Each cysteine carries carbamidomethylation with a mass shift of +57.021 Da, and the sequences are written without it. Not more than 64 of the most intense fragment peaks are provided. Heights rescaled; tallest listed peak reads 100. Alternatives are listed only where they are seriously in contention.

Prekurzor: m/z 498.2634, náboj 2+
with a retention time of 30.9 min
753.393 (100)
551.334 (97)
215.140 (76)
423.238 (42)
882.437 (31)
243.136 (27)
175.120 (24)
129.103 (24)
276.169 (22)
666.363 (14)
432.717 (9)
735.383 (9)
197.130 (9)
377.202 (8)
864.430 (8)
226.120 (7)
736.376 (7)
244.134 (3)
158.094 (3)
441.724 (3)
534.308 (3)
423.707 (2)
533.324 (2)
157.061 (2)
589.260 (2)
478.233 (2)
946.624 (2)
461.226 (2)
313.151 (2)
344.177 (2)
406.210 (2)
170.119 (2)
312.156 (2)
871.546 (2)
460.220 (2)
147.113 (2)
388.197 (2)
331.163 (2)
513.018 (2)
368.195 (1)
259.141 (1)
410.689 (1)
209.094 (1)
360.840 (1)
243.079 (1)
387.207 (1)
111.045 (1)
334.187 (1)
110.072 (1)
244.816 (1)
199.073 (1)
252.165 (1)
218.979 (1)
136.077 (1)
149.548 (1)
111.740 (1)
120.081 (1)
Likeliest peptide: IESDKFTR
Match confidence: 99%
Modified residues: none | Calculated monoisotopic mass: 994.5084 Da | Mass error: +3.9 ppm | Matched intensity: 84% | Source protein: Beta-adrenergic receptor kinase 1 (GRK2, P25098) | Taxon: Homo sapiens
Labelled peaks: 120.081 -> Imm-F, 158.094 -> y1-NH3+, 175.120 -> y1+, 215.140 -> a2+, 243.136 -> b2+, 259.141 -> y2-NH3+, 276.169 -> y2+, 312.156 -> b3-H2O+, 313.151 -> int(SDK-H2O), 331.163 -> int(SDK), 368.195 -> y6-H2O++, 377.202 -> y6++, 406.210 -> y3-NH3+, 423.238 -> y3+, 432.717 -> y7-H2O++, 441.724 -> y7++, 478.233 -> int(SDKF), 533.324 -> y4-H2O+, 534.308 -> y4-NH3+, 551.334 -> y4+, 666.363 -> y5+, 735.383 -> y6-H2O+, 753.393 -> y6+, 864.430 -> y7-H2O+, 882.437 -> y7+

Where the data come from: Sample species: Homo sapiens. Fragmented using HCD.